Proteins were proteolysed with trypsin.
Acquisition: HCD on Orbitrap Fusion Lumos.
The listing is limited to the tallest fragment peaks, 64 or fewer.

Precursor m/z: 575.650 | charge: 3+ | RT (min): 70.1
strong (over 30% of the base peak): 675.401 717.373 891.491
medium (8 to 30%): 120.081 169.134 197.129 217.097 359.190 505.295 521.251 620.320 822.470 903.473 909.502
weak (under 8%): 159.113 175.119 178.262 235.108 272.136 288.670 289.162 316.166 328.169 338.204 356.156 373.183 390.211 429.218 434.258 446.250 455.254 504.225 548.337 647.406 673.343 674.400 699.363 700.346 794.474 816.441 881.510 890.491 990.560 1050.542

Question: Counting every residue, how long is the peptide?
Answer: The peptide is 13 residues long.

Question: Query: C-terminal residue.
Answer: The residue is arginine (R).

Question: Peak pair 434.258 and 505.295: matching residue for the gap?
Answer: The gap equals 71.037 and corresponds to alanine (A), which has a residue mass of 71.037.

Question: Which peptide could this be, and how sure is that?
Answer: (+304.21)-EAAVFSVPVMTNR
Match probability: 0.99

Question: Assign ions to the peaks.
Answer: 120.081 [Imm-F], 169.134 [VP-CO internal], 175.119 [y1], 197.129 [VP internal], 217.097 [FS-H2O internal], 235.108 [FS internal], 272.136 [y2-NH3], 289.162 [y2], 328.169 [PVM internal], 359.190 [y6++], 373.183 [y3-NH3], 390.211 [y3], 429.218 [PVMT internal], 434.258 [b1], 504.225 [y4-NH3], 505.295 [b2], 521.251 [y4], 548.337 [a3], 620.320 [y5], 647.406 [a4], 675.401 [b4], 699.363 [y6-H2O], 700.346 [y6-NH3], 717.373 [y6], 794.474 [a5], 816.441 [y7], 822.470 [b5], 881.510 [a6], 891.491 [b6-H2O], 903.473 [y8], 909.502 [b6], 990.560 [b7-H2O], 1050.542 [y9]